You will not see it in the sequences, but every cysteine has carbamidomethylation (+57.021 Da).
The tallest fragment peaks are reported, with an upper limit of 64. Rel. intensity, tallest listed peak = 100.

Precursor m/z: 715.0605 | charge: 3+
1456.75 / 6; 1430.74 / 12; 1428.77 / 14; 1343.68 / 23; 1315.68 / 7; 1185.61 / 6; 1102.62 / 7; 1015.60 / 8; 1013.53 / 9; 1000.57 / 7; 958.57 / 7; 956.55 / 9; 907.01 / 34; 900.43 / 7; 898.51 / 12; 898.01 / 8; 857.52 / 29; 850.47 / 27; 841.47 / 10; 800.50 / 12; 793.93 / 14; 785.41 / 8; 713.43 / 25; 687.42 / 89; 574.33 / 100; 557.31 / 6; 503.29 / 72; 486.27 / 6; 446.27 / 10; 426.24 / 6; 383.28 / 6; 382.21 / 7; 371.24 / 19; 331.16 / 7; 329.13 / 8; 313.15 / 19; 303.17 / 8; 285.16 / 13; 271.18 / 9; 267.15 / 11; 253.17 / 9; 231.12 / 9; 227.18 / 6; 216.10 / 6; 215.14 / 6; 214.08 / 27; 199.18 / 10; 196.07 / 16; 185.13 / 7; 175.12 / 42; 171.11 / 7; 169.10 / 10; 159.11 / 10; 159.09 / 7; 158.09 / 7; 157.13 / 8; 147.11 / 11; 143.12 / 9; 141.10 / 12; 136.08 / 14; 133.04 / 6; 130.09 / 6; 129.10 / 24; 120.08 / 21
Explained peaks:
175.12,y1
446.27,y4
503.29,y5
574.33,y6
687.42,y7
800.50,y8
857.52,y9
958.57,y10
1015.60,y11
1102.62,y12
1430.74,y15
793.93,y16^2
850.47,y17^2
907.01,y18^2
956.55,y19^2
331.16,b4
713.43,b7
1185.61,b12
1343.68,b14
1456.75,b15
158.09,y1-NH3
271.18,y2-NH3
371.24,y3-H2O
486.27,y5-NH3
1315.68,y14-H2O
841.47,y17-H2O^2
898.01,y18-H2O^2
214.08,b3-H2O
313.15,b4-H2O
426.24,b5-H2O
303.17,a4
1428.77,a15
141.10,internal PA-CO
143.12,internal GI-CO
157.13,internal IA-CO
169.10,internal PA
171.11,internal GI
185.13,internal IA
199.18,internal LL-CO
215.14,internal TI
216.10,internal GTG
227.18,internal LL
329.13,internal PAC
383.28,internal LLR
133.04,imm(C(cam))
898.51,y18-H2O^2 iso1
Candidate peptides:
1) GSSVLLRPACSGTGIIAGGTIR [99%]
Mods: only the fixed ones
Error: +0.8 ppm
Explained intensity: 80%
Taxon: Treponema denticola
Neutral mass: 2142.160 Da

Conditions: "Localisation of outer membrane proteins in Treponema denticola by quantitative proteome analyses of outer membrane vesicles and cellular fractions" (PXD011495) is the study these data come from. The biological source of the sample is Treponema denticola ATCC 35405. Recorded for this sample: strain: ATCC 35405. The proteins underwent trypsin digestion. Instrument: Q Exactive (fragmentation by HCD).